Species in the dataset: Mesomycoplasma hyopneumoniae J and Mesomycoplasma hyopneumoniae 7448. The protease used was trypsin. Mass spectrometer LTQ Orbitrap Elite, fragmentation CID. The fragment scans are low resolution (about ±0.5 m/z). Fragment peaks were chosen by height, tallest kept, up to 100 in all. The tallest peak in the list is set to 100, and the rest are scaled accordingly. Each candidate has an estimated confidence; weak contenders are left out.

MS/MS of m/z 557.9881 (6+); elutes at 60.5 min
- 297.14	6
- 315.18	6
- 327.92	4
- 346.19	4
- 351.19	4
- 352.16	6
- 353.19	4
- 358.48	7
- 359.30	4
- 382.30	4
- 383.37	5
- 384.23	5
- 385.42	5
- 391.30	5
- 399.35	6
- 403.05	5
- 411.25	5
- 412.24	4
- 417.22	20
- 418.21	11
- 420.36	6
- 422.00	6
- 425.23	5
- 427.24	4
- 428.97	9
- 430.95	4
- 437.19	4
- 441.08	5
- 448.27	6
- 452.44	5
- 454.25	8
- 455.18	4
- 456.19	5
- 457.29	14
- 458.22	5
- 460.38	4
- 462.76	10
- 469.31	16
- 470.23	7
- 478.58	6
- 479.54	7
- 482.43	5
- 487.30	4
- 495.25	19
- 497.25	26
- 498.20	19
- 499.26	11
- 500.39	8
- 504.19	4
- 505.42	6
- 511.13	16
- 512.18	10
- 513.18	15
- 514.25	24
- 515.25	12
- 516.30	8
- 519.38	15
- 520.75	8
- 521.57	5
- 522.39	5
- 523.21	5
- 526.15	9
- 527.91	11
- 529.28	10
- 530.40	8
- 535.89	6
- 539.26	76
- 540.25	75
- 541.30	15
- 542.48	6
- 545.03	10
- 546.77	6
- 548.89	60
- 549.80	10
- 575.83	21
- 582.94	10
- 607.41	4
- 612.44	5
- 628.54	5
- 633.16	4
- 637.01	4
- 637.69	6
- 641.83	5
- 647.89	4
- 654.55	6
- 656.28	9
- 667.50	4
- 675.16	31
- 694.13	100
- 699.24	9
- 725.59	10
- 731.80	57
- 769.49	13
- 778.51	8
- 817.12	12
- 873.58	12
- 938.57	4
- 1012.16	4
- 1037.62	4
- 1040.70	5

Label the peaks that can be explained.
| m/z | ion |
|---|---|
| 495.25 | y4 |
| 817.12 | y14(2+) |
| 873.58 | y15(2+) |
| 582.94 | y15(3+) |
| 656.28 | y17(3+) |
| 675.16 | y18(3+) |
| 694.13 | y19(3+) |
| 462.76 | b9(2+) |
| 1037.62 | b10 |
| 519.38 | b10(2+) |
| 575.83 | b11(2+) |
| 731.80 | y20(3+) or y12(2+) |

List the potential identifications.
AVDPSIKNVIIIGGGYIGIELLEAFHKYGKK
Confidence in the match: very strong, 99%
Competing matches: none